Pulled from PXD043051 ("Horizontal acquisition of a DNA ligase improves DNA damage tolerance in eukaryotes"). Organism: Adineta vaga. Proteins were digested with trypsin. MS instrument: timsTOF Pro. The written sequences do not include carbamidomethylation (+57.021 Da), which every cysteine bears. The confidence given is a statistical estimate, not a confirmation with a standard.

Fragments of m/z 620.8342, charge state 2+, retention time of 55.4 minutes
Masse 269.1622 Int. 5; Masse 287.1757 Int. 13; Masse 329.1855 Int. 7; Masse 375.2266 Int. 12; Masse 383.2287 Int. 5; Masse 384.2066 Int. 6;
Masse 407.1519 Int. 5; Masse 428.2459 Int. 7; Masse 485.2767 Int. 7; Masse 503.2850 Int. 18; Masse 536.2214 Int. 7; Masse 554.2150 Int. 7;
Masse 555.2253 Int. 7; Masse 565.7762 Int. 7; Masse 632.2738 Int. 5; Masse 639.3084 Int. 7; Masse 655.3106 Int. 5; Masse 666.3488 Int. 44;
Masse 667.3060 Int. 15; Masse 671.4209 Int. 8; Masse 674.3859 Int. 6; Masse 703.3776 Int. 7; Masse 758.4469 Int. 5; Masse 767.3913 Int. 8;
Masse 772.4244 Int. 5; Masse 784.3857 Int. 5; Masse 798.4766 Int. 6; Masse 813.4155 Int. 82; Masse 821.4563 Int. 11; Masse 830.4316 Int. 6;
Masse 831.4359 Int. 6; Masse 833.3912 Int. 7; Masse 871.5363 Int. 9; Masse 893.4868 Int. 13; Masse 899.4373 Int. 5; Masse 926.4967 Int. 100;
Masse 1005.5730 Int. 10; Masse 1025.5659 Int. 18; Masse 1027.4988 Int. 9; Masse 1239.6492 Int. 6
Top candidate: GSAVLFYQDLK
Match confidence: 0.99
PTMs: none
Calculated monoisotopic mass: 1239.6499 Da
Backbone bonds with an ion: 6 of 10
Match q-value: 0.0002
Observed mass: 1239.654 Da
Order not fixed by the main ion series: G1-A3, D9-K11
Fragment assignments: y3 at 375.2266, y4 at 503.2850, y5 at 666.3488, y6 at 813.4155, y7 at 926.4967, y8 at 1025.5659, b5 at 428.2459, y4-H2O at 485.2767